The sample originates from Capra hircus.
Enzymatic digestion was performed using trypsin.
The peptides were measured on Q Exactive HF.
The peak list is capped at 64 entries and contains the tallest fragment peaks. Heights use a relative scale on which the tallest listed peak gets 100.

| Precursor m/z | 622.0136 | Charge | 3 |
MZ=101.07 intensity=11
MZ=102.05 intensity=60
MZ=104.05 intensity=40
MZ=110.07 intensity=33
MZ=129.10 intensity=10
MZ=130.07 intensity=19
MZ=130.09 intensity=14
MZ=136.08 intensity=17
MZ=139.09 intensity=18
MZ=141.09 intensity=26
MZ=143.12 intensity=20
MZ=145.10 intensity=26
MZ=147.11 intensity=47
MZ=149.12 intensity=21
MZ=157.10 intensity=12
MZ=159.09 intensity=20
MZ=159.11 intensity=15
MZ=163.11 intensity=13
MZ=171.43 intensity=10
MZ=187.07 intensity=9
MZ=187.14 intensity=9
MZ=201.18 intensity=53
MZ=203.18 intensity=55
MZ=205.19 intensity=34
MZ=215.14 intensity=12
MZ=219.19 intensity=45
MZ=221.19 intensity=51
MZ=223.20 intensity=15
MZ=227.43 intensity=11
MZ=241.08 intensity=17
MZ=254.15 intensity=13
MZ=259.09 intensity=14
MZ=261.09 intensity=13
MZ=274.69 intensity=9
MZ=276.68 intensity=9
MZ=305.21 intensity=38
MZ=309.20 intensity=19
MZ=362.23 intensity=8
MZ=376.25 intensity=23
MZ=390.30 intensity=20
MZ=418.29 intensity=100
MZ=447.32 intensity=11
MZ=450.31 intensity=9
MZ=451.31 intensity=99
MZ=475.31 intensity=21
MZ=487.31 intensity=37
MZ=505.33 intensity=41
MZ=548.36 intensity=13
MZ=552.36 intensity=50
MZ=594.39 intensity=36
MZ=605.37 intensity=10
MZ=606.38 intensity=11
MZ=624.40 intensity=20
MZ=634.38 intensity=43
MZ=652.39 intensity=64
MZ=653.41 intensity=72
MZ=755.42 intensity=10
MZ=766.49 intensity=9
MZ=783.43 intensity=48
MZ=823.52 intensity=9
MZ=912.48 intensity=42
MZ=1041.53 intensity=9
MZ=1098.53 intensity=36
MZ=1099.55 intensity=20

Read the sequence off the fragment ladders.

The 3+ precursor at m/z 622.0136 corresponds to a neutral mass of 1863.019 Da.

y ladder as read from the C-terminus, with water plus a proton (19.018) as the base:
y1 451.31: +432.29 = K(+304.21)
y2 552.36: +101.05 = T
y3 653.41: +101.05 = T
y4 766.49: +113.08 = L/I
y5 823.52: +57.03 = G
Interval from the last y ion to the full peptide (MH+): 1040.51 = an unassigned stretch

b ions in order from the N-terminus, measured from a proton (1.007):
b1 418.29: +417.28 = L/I with the terminal +304.21
b2 505.33: +87.04 = S
b3 652.39: +147.06 = F
b4 783.43: +131.04 = M
b5 912.48: +129.05 = E
b6 1041.53: +129.05 = E
b7 1098.53: +57.00 = G

The matched sequence, [iTRAQ8plex]-ISFMEEGITTK[iTRAQ8plex], has a theoretical mass of 1863.027 Da. The masses do not tell L from I, so that choice is not read from the ladders.

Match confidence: very strong, 99%
Assigned peaks:
* 102.05 = imm E
* 104.05 = imm M
* 276.68 = y2++
* 305.21 = tag ion
* 390.30 = a1
* 418.29 = b1
* 451.31 = y1
* 487.31 = b2-H2O
* 505.33 = b2
* 552.36 = y2
* 624.40 = a3
* 634.38 = b3-H2O
* 652.39 = b3
* 653.41 = y3
* 766.49 = y4
* 783.43 = b4
* 823.52 = y5
* 912.48 = b5
* 1041.53 = b6
* 1098.53 = b7